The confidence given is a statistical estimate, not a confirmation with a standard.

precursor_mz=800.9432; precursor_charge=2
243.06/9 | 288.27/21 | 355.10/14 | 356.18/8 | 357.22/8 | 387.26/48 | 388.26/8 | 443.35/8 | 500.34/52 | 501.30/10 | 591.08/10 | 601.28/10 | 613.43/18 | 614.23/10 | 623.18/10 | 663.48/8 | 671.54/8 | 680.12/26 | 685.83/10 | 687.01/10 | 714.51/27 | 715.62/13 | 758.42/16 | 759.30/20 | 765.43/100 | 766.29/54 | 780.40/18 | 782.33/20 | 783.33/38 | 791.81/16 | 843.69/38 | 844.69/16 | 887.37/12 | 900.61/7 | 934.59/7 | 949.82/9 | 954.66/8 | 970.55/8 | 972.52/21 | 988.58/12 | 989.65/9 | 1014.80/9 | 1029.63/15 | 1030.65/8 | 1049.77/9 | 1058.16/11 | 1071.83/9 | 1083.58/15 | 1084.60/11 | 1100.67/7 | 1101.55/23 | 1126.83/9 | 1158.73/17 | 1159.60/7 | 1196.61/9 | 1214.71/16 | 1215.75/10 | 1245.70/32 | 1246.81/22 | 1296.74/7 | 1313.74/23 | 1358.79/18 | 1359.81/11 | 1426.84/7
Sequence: IELSE(+57.02)EETLLVIR
Assignment confidence: low
Other candidates: IELSEE(+57.02)ETLLVIR (very low)
Fragment ions, assuming the first: b2 at 243.06 | y2 at 288.27 | y3 at 387.26 | y3 M+1 at 388.26 | b4 at 443.35 | y4 at 500.34 | y4 M+1 at 501.30 | a5 at 601.28 | y5 at 613.43 | y11++ at 680.12 | y6 at 714.51 | y6 M+1 at 715.62 | b6 at 758.42 | p-H2O++ at 791.81 | y7 at 843.69 | y7 M+1 at 844.69 | b7 at 887.37 | y8-H2O at 954.66 | b8-H2O at 970.55 | y8 at 972.52 | b8 at 988.58 | b8 M+1 at 989.65 | b9-H2O at 1083.58 | b9-H2O M+1 at 1084.60 | b9 at 1101.55 | y9 at 1158.73 | y9 M+1 at 1159.60 | b10-H2O at 1196.61 | b10 at 1214.71 | b10 M+1 at 1215.75 | y10 at 1245.70 | y10 M+1 at 1246.81 | b11-NH3 at 1296.74 | b11 at 1313.74 | y11 at 1358.79 | y11 M+1 at 1359.81 | b12 at 1426.84

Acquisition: The sample comes from Saccharomyces cerevisiae. For digestion, trypsin was used. Instrument of acquisition: Orbitrap Fusion. The fragment scans are low resolution (about ±0.5 m/z).